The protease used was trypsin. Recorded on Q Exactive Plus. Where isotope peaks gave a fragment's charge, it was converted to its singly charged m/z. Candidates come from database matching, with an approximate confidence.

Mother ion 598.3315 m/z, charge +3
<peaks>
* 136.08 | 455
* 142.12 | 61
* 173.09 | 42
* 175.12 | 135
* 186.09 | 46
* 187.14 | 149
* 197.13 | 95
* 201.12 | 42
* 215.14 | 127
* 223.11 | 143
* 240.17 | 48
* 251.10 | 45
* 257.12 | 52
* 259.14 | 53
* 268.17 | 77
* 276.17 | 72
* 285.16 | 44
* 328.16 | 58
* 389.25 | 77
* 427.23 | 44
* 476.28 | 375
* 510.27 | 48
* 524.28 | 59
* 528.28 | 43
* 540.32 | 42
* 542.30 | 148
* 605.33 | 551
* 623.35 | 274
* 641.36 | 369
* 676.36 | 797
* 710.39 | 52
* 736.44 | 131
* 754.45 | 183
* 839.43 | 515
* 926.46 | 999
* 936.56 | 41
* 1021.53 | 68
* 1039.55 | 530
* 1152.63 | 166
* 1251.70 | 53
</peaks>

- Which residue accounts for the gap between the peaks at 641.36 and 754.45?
  The separation is 113.09, consistent with leucine or isoleucine (L/I) at residue mass 113.08.

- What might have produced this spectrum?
  LTAAGQVLLSYAESITR
Posterior probability: 99%

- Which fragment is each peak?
  136.08 [Y immonium]; 173.09 [int TA]; 175.12 [y1]; 186.09 [int GQ]; 187.14 [a2]; 197.13 [b2-18]; 201.12 [int LS]; 215.14 [b2]; 223.11 [int SY-28]; 251.10 [int SY]; 257.12 [int AGQ]; 259.14 [y2-17]; 268.17 [b3-18]; 276.17 [y2]; 285.16 [int GQV]; 328.16 [int AAGQ]; 389.25 [y3]; 476.28 [y4]; 524.28 [b6-18]; 542.30 [b6]; 605.33 [y5]; 623.35 [b7-18]; 641.36 [b7]; 676.36 [y6]; 736.44 [b8-18]; 754.45 [b8]; 839.43 [y7]; 926.46 [y8]; 936.56 [b10-18]; 1021.53 [y9-18]; 1039.55 [y9]; 1152.63 [y10]; 1251.70 [y11]

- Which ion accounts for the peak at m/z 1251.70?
  The peak at m/z 1251.70 belongs to y11, i.e. the last 11 residues (VLLSYAESITR), charge 1+.